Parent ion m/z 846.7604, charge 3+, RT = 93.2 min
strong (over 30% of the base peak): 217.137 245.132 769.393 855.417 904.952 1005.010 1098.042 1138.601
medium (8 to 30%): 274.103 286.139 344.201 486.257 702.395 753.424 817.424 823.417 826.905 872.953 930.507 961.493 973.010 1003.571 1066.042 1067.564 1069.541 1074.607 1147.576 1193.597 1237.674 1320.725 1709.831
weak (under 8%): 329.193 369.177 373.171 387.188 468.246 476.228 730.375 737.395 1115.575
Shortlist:
1. MLVGESLVGDGNEVAHIDLIM[+15.9949]GPR (99%)
Mods: oxidation on M21
Formula: C108H180N30O36S2
Calculated mass: 2537.2618 Da
Backbone bonds with an ion: 17 of 23
Precursor neutral mass: 2537.259 Da
Fragment annotation:
ion	m/z
a2	217.137
b2	245.132
internal GES	274.103
internal VGE	286.139
y3	329.193
b3	344.201
internal VGES	373.171
internal GESL	387.188
y4	476.228
y6	702.395
b7	730.375
y14-CH4SO^2	737.395
y7-CH4SO	753.424
y14^2	769.393
y7	817.424
y16-CH4SO^2	823.417
y15^2	826.905
y16^2	855.417
y17-CH4SO^2	872.953
y17^2	904.952
y8	930.507
y18^2	961.493
y19-CH4SO^2	973.010
y9-CH4SO	1003.571
y19^2	1005.010
y21-CH4SO^2	1066.042
y9	1067.564
y20^2	1069.541
y10-CH4SO	1074.607
y21^2	1098.042
y22-CH4SO^2	1115.575
y10	1138.601
y22^2	1147.576
y11	1237.674
y16	1709.831

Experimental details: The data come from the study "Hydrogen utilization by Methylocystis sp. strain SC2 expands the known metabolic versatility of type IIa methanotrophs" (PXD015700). The sample was taken from Methylocystis hydrogenophila. Sample details: strain: SC2; material: cells. Protease for the digest: trypsin. What were the spectra measured on? Q Exactive.